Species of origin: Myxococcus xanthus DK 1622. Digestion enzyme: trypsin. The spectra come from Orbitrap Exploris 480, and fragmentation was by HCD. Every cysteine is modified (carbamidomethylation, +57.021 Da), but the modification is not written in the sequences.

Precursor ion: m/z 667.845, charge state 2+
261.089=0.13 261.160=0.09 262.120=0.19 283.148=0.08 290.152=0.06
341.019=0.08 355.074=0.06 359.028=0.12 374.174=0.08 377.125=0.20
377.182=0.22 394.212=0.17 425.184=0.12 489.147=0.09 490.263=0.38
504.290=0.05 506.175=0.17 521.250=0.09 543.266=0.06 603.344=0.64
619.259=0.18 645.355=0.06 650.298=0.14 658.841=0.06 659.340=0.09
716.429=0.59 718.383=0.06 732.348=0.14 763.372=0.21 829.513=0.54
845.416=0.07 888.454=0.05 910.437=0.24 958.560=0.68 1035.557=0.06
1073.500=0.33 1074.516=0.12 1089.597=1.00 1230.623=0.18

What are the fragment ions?
y3 377.182, y4 490.263, y5 603.344, y6 716.429, y7 829.513, y8 958.560, y9 1089.597, b3 377.125, b4 506.175, b5 619.259, b6 732.348, b7 845.416, b4-NH3 489.147, precursor-H2O 2+ 658.841, precursor-NH3 2+ 659.340, internal-ME 261.089, internal-MEL 374.174

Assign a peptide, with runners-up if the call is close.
{"NMMELILISDR": "95%"}

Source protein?
Immunity MXAN-0049 protein domain-containing protein (MXAN_1308, Q1DCQ8), residues 159 to 169.

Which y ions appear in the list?
y3, y4, y5, y6, y7, y8 and y9.

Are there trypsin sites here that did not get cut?
Missed sites: 0.

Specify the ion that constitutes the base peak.
Assignment for m/z 1089.597: y9, i.e. the last 9 residues (MELILISDR), charge 1+.